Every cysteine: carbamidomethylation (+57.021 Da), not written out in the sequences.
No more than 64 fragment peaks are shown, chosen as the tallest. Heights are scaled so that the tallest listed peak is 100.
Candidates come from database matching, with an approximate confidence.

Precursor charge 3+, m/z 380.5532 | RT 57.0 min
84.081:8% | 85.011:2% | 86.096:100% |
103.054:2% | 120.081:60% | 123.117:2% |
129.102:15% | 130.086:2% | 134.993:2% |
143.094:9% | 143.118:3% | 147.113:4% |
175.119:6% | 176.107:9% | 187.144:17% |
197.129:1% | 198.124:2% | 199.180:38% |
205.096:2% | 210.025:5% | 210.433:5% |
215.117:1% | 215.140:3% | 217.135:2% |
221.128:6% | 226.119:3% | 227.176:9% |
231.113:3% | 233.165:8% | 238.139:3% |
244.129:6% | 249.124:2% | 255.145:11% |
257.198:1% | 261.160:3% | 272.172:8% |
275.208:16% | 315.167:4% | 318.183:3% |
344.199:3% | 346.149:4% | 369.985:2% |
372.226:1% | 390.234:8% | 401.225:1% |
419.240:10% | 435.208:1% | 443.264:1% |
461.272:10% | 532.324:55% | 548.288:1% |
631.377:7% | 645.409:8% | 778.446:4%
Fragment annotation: 147.113 y1 +K | 275.208 y2 +K | 390.234 y3 +N[+0.9840] | 461.272 y4 +A | 631.377 y6 +GI | 778.446 y7 +F | 249.124 b2 +FT | 129.102 y1-H2O | 130.086 y1-NH3 | 257.198 y2-H2O | 372.226 y3-H2O | 443.264 y4-H2O | 231.113 b2-H2O | 344.199 b3-H2O | 548.288 b5-H2O | 221.128 a2 | 187.144 int TL-CO | 197.129 int TL-H2O | 205.096 int FG | 215.140 int TL | 233.165 int LF-CO | 244.129 int N[+0.9840]K | 261.160 int LF | 315.167 int AN[+0.9840]K | 318.183 int LFG | 84.081 imm. K-NH3 | 86.096 imm. L/I | 120.081 imm. F
Putative IDs:
  FTLFGIAN[+0.9840]KK | 98%
Calculated monoisotopic mass: 1138.6386 Da
Matched intensity: 59%
From protein: Tenascin-X (TNXB, P22105)
Location: 1225-1234
Observed mass: 1138.638 Da

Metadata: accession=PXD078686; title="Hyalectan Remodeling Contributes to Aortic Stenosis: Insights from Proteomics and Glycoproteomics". The sample under study is from Homo sapiens. The sample: material: aortic valve leaflet; extract: 4 M guanidine hydrochloride extract (core matrisome), deglycosylated. Proteolytic enzyme: trypsin. MS instrument: Q Exactive HF | fragmentation: HCD.